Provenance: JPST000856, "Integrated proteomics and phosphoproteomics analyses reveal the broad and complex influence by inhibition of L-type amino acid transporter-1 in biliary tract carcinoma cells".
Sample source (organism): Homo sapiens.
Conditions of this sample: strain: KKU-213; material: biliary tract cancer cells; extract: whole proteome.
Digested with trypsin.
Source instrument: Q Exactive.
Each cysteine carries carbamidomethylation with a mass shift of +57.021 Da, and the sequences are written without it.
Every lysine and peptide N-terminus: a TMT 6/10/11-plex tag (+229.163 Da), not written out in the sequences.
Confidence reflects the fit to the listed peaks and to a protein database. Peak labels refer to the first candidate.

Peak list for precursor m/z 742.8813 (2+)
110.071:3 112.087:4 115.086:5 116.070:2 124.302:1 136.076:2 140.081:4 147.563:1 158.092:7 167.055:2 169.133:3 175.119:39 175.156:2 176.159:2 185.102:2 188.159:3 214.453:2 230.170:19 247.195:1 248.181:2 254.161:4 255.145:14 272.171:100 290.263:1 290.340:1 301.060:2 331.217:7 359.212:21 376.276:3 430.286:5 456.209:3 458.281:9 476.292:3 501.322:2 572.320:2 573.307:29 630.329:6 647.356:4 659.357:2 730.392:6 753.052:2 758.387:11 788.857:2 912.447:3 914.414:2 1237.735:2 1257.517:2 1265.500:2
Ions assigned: 175.119 [y1 +R], 272.171 [y2 +P], 912.447 [y9], 359.212 [b1 +E], 458.281 [b2 +V], 573.307 [b3 +N[Deamidated]], 630.329 [b4 +G], 758.387 [b5 +Q], 158.092 [y1-17], 254.161 [y2-18], 255.145 [y2-17], 331.217 [a1], 430.286 [a2], 730.392 [a5], 456.209 [int PVGSD], 112.087 [immonium R-17], 230.170 [cleaved tag]
Leading candidate: EVN[Deamidated]GQPVGSDPR
Est. probability: 99%
PTMs: deamidation on N3; Theoretical neutral mass: 1483.7470 Da; Precursor error: +0.7 ppm; Matched intensity: 81%; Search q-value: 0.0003; Taxon: Homo sapiens; Precursor neutral mass: 1483.748 Da; Residues whose order the peaks leave open: P6-D10